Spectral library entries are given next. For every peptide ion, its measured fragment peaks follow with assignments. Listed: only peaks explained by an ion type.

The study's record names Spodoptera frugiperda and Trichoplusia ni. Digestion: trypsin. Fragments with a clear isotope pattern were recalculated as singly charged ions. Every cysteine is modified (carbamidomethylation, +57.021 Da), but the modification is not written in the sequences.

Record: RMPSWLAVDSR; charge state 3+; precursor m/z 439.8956
158.093 5 (y1-17), 159.092 33 (imm(W))
175.119 23 (y1), 245.124 4 (y2-17)
262.151 95 (y2), 288.152 23 (b2)
360.154 4 (y3-17), 377.177 29 (y3)
444.240 9 (a4), 454.227 10 (b4-18)
472.234 41 (b4), 476.247 27 (y4)
547.284 98 (y5), 630.319 62 (a5)
658.313 100 (b5), 660.370 21 (y6)
743.407 14 (a6), 771.393 24 (b6)
842.434 3 (b7)
Posterior probability: 99%

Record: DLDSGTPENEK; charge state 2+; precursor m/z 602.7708
201.123 100 (a2), 229.119 21 (b2)
344.143 7 (b3), 390.200 5 (y3)
616.292 54 (y5), 774.364 9 (y7)
861.394 19 (y8), 976.420 61 (y9)
Posterior probability: 99%

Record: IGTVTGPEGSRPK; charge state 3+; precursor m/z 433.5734
127.086 4 (int(GP-28)), 129.103 6 (y1-18)
143.117 5 (a2), 147.113 5 (y1)
155.081 4 (int(GP)), 159.076 5 (int(GT))
171.113 9 (b2), 173.129 16 (int(TV-28))
199.107 4 (int(PE-28)), 201.123 10 (int(TV))
227.103 5 (int(PE)), 240.135 16 (int(GTV-18))
244.166 5 (y2), 254.150 4 (b3-18)
258.145 4 (int(GTV)), 272.163 4 (b3)
301.164 5 (int(GSR)), 359.194 6 (int(GTVT))
487.301 7 (y4), 511.290 11 (b6-18)
514.282 4 (y10^2+), 544.322 53 (y5)
593.311 9 (y12^2+), 655.356 11 (y6-18)
656.345 5 (y6-17), 673.364 29 (y6)
770.417 94 (y7), 827.439 97 (y8)
910.474 5 (y9-18), 928.485 100 (y9)
1167.615 14 (y12-18)
Posterior probability: 99%

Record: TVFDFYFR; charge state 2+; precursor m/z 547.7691
120.081 15 (imm(F)), 136.075 3 (imm(Y))
158.093 1 (y1-17), 173.129 63 (a2)
175.120 3 (y1), 201.124 12 (b2)
485.251 3 (y3), 632.321 27 (y4)
747.346 18 (y5), 894.415 100 (y6)
Posterior probability: 99%